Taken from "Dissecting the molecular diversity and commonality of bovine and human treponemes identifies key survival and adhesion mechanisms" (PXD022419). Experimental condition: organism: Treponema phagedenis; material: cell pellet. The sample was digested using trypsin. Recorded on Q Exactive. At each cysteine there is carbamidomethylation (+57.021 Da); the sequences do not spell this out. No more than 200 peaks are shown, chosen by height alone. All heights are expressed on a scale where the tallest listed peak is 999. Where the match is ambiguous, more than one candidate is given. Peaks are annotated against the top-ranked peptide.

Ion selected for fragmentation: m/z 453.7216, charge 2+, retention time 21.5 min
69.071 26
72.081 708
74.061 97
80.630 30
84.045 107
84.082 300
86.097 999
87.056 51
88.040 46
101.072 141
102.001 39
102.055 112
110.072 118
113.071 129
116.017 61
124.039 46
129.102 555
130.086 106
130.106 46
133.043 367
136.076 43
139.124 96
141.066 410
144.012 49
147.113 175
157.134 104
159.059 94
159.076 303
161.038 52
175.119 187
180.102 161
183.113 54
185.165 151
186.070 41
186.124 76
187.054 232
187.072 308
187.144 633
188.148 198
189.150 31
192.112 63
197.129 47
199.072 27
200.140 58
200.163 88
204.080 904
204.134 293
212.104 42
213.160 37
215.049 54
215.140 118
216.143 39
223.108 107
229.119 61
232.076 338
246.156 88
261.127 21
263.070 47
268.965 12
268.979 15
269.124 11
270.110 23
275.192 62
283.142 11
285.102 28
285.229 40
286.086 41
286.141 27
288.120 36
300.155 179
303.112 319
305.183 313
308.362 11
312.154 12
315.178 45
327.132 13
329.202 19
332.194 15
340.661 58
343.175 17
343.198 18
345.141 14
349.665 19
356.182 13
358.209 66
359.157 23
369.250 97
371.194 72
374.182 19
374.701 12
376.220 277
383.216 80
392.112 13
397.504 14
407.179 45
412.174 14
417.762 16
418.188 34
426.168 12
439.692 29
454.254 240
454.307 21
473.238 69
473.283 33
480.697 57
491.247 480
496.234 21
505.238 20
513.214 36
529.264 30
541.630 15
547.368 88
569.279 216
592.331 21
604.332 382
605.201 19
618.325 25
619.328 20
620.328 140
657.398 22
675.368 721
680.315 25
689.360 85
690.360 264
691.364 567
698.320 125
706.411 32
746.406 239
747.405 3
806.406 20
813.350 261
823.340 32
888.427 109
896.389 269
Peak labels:
| m/z | ion |
|---|---|
| 147.113 | y1 |
| 204.134 | y2 |
| 305.183 | y3 |
| 376.220 | y4 |
| 491.247 | y5 |
| 604.332 | y6 |
| 675.368 | y7 |
| 746.406 | y8 |
| 232.076 | b2 |
| 303.112 | b3 |
| 129.102 | y1-H2O |
| 130.086 | y1-NH3 |
| 186.124 | y2-H2O |
| 358.209 | y4-H2O |
| 180.102 | y4-NH3++ |
| 473.238 | y5-H2O |
| 285.102 | b3-H2O |
| 513.214 | b5-H2O |
| 133.043 | a1 |
| 204.080 | a2 |
| 270.110 | internal-DAT-H2O |
| 288.120 | internal-DAT |
| 300.155 | internal-ALD |
| 345.141 | internal-DATG |
| 371.194 | internal-AALD |
| 74.061 | immonium T |
| 84.082 | immonium K-NH3 |
| 86.097 | immonium L/I |
| 88.040 | immonium D |
| 130.106 | y1-H2O 13C |
| 747.405 | y8 13C |
Suggested sequence: CAALDATGK
Match confidence: near certain
Elemental formula: C36H63N11O14S; Bond coverage: 8 of 8; Source protein: RNA-binding transcriptional accessory protein (FUT82_00330, A0A0B7GXM5); Position in protein: 346-354; Stretches of unproven order: none